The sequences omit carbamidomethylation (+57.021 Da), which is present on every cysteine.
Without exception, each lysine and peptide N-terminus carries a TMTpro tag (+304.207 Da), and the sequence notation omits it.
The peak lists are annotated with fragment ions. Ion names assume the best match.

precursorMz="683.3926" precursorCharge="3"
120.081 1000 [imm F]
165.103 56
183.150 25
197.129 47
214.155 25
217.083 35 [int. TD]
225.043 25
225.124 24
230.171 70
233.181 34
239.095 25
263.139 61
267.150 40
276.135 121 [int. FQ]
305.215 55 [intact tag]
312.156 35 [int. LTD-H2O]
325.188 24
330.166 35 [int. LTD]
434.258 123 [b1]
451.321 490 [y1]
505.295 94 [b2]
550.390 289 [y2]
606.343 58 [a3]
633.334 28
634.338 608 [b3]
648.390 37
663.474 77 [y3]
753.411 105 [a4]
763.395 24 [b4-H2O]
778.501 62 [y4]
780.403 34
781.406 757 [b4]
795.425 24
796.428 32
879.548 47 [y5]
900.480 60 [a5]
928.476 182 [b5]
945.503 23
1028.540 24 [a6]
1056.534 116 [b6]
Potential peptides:
* EAEFFQLTDLVK: 99%
Mods: only the fixed ones
Calculated monoisotopic mass: 2047.1487 Da
Intensity explained: 87%
Protein: Potassium channel tetramerization domain containing 8 (Kctd8, A0ABK0LAW4)
Location: 133-144
Protein's organism: Rattus norvegicus
Stretches of unproven order: none

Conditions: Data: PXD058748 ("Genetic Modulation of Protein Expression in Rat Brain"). Species: Rattus norvegicus. Digested with trypsin. The measurements used Orbitrap Fusion as the mass spectrometer and HCD for fragmentation.